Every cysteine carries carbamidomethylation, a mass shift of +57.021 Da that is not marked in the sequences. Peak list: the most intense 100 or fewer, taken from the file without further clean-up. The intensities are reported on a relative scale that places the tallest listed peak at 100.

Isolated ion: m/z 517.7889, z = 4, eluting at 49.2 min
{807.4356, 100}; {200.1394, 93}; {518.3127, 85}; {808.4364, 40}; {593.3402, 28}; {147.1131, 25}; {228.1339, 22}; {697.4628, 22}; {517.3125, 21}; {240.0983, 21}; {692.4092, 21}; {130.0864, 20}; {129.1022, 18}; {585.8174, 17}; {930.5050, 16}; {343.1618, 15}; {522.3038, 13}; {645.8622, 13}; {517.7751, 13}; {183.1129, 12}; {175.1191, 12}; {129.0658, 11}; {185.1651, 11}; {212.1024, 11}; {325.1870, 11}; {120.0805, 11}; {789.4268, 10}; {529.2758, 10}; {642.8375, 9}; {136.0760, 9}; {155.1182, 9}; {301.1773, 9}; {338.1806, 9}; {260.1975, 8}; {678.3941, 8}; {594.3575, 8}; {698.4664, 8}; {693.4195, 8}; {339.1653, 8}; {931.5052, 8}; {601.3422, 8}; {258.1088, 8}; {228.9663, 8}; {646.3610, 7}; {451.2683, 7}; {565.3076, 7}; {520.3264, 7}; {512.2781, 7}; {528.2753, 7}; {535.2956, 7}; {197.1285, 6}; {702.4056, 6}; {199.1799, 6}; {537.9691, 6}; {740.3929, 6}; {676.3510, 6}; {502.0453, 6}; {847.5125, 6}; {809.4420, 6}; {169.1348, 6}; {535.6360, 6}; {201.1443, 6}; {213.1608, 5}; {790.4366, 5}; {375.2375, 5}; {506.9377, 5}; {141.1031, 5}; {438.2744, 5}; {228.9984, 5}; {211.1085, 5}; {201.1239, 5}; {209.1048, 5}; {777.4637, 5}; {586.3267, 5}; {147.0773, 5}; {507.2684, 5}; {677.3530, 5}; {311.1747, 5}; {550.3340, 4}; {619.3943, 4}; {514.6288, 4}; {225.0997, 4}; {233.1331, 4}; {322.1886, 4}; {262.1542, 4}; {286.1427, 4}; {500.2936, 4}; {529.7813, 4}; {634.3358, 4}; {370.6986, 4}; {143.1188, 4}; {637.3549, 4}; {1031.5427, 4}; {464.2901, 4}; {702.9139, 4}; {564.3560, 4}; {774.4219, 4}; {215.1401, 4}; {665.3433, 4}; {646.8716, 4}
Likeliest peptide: M(+15.99)PVIAHIGDGNLHPNILLK
Estimated confidence: high, 90%
PTMs: oxidation on M1; Monoisotopic mass: 2067.1299 Da; Explained intensity: 13%; Bond coverage: 6 of 18; Observed mass: 2067.126 Da
Peak annotations: 147.11 = y1 +K, 260.20 = y2 +L, 697.46 = y6, 645.86 = y12^2+, 702.41 = y13^2+ +I, 537.97 = y15^3+ +AH, 665.34 = b6, 129.10 = y1-H2O, 130.09 = y1-NH3, 637.35 = y12-NH3^2+, 464.29 = b5-CH4SO, 646.36 = y12^2+ isotope, 698.47 = y6 isotope, 702.91 = y13^2+ isotope

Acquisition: Experimental condition: organism: Metallosphaera javensis; material: whole cells; treatment: none (host monoculture). Peptides were produced with trypsin as the protease. MS/MS on Orbitrap Exploris 480, fragmentation by HCD.